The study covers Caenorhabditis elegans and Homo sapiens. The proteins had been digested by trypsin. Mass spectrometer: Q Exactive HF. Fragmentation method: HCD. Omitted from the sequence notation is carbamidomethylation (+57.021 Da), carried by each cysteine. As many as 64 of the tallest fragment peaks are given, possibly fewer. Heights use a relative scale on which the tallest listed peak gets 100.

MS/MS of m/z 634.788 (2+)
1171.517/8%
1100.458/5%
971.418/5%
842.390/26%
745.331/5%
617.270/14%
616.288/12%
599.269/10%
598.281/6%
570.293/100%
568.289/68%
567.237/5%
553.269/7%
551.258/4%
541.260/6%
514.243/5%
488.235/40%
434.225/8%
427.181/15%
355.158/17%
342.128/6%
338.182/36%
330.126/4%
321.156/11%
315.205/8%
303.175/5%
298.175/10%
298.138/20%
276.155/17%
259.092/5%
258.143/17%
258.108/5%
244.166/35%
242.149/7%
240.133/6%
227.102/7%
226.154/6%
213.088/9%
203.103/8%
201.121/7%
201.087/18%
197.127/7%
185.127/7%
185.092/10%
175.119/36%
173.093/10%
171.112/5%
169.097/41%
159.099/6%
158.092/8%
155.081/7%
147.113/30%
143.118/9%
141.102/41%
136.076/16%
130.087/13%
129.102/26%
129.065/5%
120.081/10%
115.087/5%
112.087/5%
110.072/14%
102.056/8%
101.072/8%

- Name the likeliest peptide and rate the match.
  PAEEPEQPDEK [99%]

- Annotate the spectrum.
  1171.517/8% y10
1100.458/5% y9
971.418/5% y8
842.390/26% y7
745.331/5% y6
617.270/14% none
616.288/12% y5
599.269/10% y5-NH3
598.281/6% y5-H2O
570.293/100% none
568.289/68% none
567.237/5% internal-PEQPD
553.269/7% none
551.258/4% none
541.260/6% none
514.243/5% none
488.235/40% y4
434.225/8% none
427.181/15% b4
355.158/17% internal-PEQ
342.128/6% internal-PDE
338.182/36% none
330.126/4% internal-AEE
321.156/11% none
315.205/8% none
303.175/5% none
298.175/10% none
298.138/20% b3
276.155/17% y2
259.092/5% none
258.143/17% y2-H2O
258.108/5% none
244.166/35% none
242.149/7% none
240.133/6% none
227.102/7% none
226.154/6% none
213.088/9% none
203.103/8% none
201.121/7% none
201.087/18% none
197.127/7% none
185.127/7% none
185.092/10% none
175.119/36% none
173.093/10% none
171.112/5% none
169.097/41% b2
159.099/6% none
158.092/8% none
155.081/7% none
147.113/30% y1
143.118/9% none
141.102/41% a2
136.076/16% none
130.087/13% y1-NH3
129.102/26% y1-H2O
129.065/5% none
120.081/10% none
115.087/5% none
112.087/5% none
110.072/14% none
102.056/8% immonium E
101.072/8% immonium Q

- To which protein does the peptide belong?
  Bromo domain-containing protein (CELE_F13C5.2, O76561, Caenorhabditis elegans), residues 267 to 277.

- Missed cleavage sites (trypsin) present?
  None present.

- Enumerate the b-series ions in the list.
  b2, b3 and b4.